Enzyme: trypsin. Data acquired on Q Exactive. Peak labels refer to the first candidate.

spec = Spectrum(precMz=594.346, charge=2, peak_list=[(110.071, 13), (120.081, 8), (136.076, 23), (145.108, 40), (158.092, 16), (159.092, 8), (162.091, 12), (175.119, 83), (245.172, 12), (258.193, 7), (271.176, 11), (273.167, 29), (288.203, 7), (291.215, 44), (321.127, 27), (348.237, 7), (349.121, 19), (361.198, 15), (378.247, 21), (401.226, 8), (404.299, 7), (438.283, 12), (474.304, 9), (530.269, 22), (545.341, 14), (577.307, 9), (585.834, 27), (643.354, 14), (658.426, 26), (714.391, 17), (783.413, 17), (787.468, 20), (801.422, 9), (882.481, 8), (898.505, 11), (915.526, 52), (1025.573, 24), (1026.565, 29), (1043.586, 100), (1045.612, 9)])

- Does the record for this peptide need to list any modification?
  Affirmative: an iTRAQ 4-plex tag on the N-terminus.

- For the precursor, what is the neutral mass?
  With 1.00728 as the proton mass, (m/z − 1.00728) × 2 = 1186.677 Da.

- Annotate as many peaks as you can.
  intact tag 145.108; y1-NH3 158.092; y1 175.119; a1 245.172; y2-NH3 271.176; b1 273.167; y2 288.203; b2 401.226; y4 474.304; b3 530.269; y5 545.341; precursor-NH3(2+) 585.834; b4 643.354; y6 658.426; b5 714.391; b6-H2O 783.413; y7 787.468; b6 801.422; b7-H2O 882.481; y8-NH3 898.505; y8 915.526

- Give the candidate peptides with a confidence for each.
  1. [iTRAQ4plex]-QQELASVLR, probability 0.99

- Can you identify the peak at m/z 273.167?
  The ion observed at m/z 273.167 is b1. It represents the first residue (Q), charge 1+.

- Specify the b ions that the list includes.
  b1, b2, b3, b4, b5 and b6.